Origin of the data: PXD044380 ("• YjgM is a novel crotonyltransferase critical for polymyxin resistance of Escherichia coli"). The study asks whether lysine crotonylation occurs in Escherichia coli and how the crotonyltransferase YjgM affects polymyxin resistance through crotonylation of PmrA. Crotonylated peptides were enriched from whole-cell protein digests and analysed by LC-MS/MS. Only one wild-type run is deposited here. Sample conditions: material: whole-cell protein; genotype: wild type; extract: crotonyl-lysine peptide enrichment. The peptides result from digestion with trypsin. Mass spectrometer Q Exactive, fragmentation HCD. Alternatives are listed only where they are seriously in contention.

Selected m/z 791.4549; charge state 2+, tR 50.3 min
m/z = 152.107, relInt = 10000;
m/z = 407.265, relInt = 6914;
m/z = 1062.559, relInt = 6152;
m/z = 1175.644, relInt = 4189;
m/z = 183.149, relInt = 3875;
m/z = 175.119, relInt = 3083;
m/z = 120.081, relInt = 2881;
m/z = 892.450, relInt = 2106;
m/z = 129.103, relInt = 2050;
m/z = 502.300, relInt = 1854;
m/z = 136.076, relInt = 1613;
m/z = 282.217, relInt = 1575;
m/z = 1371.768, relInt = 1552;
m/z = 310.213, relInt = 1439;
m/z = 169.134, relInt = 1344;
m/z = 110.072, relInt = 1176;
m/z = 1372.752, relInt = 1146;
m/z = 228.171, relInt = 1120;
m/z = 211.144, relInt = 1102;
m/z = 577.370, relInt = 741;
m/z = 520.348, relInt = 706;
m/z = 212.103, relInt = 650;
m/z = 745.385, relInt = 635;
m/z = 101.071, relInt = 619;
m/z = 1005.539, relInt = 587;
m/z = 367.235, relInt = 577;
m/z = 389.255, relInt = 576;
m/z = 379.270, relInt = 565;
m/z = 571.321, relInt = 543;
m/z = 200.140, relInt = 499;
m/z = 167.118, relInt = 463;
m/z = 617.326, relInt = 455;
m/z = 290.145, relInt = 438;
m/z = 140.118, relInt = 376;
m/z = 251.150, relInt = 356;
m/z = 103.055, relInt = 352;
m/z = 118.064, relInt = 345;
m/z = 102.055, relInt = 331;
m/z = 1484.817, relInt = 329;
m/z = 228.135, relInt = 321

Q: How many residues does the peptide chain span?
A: Length: 13 residues.

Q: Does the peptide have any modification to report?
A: Yes. Mods: crotonylation on K3.

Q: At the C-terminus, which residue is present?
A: R, arginine.

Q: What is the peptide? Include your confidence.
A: PLK[+68.0262]IGIFQDLVDR
Probability correct: 0.90

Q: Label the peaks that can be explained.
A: y1 +R (175.12) | y2 +D (290.15) | y4 +LV (502.30) | y5 +D (617.33) | y6 +Q (745.39) | y7 +F (892.45) | y8 +I (1005.54) | y9 +G (1062.56) | y10 +I (1175.64) | y11 +K[+68.0262] (1371.77) | b2 +PL (211.14) | b3 +K[+68.0262] (407.27) | b4 +I (520.35) | b5 +G (577.37) | b3-H2O (389.26) | a2 (183.15) | a3 (379.27) | int. LK[+68.0262]-CO (282.22) | int. LK[+68.0262] (310.21) | int. K[+68.0262]IG (367.24) | imm. Q (101.07) | imm. F (120.08)

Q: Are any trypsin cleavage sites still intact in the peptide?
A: Count: 0.